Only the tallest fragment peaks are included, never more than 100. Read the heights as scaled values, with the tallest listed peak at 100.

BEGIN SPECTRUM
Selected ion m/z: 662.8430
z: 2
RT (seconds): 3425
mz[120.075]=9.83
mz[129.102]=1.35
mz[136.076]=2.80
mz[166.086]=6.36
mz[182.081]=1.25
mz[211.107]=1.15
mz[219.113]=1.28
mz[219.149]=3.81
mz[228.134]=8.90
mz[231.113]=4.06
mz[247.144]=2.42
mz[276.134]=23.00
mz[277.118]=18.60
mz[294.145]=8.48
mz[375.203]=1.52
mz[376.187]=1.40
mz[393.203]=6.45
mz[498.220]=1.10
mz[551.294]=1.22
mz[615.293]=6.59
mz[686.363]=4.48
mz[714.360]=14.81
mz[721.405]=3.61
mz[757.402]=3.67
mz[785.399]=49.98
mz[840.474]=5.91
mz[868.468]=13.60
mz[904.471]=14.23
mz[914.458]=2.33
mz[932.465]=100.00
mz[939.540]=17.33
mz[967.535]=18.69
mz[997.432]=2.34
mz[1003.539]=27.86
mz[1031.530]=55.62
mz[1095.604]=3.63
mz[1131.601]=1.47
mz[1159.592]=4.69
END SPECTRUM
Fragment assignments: 166.086 -> y1; 294.145 -> y2; 615.293 -> b5; 714.360 -> b6; 785.399 -> b7; 393.203 -> b7++; 932.465 -> b8; 1031.530 -> b9; 1159.592 -> b10; 276.134 -> y2-H2O; 277.118 -> y2-NH3; 375.203 -> y3-H2O; 376.187 -> y3-NH3; 551.294 -> b5-CH4SO; 868.468 -> b8-CH4SO; 914.458 -> b8-H2O; 967.535 -> b9-CH4SO; 686.363 -> a6; 757.402 -> a7; 904.471 -> a8; 1003.539 -> a9; 1131.601 -> a10; 219.113 -> internal AF; 219.149 -> internal FV-CO; 228.134 -> internal VQ; 247.144 -> internal FV
Assignment: RPVM[+15.9949]DVAFVQF (confident, 99%)
Formula: C61H93N15O16S
Calculated mass: 1323.6645 Da
Matched intensity: 88%
Backbone bonds with an ion: 6 of 10
Residues the ladder does not order: R1-D5

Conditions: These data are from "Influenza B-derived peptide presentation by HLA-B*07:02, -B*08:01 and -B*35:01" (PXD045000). Species of origin: Homo sapiens. Protease digestion: not performed. These spectra were measured on Q Exactive.